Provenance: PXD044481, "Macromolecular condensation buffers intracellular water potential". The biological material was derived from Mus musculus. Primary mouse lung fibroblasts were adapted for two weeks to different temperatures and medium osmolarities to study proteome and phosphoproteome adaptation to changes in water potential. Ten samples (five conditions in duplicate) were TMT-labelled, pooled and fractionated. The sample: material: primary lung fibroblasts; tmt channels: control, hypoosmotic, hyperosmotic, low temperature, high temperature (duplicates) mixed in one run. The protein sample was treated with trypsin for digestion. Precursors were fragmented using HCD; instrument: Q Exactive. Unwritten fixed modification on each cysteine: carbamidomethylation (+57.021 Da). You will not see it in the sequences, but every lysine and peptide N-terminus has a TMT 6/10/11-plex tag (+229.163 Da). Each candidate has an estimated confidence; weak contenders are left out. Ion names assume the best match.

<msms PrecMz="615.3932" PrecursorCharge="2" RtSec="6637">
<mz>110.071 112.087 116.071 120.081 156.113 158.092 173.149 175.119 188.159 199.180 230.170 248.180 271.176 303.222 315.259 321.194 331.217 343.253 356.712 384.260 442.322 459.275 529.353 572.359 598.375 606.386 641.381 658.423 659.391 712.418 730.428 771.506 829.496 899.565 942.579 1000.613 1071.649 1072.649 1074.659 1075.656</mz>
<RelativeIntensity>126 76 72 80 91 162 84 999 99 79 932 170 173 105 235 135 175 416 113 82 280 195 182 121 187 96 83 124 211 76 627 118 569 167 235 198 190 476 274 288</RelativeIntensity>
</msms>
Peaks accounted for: 175.12: y1 | 658.42: y6 | 771.51: y7 | 899.57: y8 | 331.22: b1 | 459.28: b2 | 572.36: b3 | 659.39: b4 | 730.43: b5 | 829.50: b6 | 942.58: b7 | 158.09: y1-NH3 | 271.18: y2-NH3 | 384.26: y3-NH3 | 641.38: b4-H2O | 712.42: b5-H2O | 303.22: a1 | 606.39: p-H2O 2+ | 112.09: immonium R-NH3 | 230.17: cleaved tag
Peptide call: TQLSAVLLR [0.99]
PTMs: only the fixed ones | Calculated monoisotopic mass: 1228.7706 Da | Matched intensity: 59% | Precursor neutral mass: 1228.772 Da | Order not shown by the fragments: none